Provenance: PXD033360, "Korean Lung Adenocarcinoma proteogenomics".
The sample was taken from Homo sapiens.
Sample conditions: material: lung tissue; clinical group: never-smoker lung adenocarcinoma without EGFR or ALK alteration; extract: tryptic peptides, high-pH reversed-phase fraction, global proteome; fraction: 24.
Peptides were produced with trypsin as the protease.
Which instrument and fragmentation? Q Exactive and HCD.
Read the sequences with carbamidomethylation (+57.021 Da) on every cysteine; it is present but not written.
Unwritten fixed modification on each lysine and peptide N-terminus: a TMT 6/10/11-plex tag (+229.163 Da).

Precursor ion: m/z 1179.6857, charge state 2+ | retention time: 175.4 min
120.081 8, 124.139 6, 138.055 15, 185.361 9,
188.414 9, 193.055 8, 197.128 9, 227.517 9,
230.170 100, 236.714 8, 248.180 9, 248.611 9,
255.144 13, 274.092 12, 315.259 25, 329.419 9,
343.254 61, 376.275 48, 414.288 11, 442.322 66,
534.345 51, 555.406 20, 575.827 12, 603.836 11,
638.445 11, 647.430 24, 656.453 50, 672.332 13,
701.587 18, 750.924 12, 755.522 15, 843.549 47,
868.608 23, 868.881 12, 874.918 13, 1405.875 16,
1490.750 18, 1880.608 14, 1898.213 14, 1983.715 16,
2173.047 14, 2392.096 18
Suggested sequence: IVLTVLVSDCGEPVLGTK, almost certain, 99%
Calculated monoisotopic mass: 2357.3646 Da; Mass error: -3.3 ppm; Intensity explained: 62%; Cleavages seen: 10 of 17; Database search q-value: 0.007; From protein: Cadherin-related family member 2 (CDHR2, Q9BYE9); Location: 661-678; Organism: Homo sapiens; Precursor neutral mass: 2357.357 Da; Order not shown by the fragments: V7-E12, P13-V14, G16-T17
What each peak is:
internal PV: 197.13
cleaved tag: 230.17
a1: 315.26
b1: 343.25
y1: 376.28
b2: 442.32
y3: 534.35
b3: 555.41
b4-18: 638.45
y4: 647.43
b4: 656.45
b5: 755.52
y6: 843.55
b6: 868.61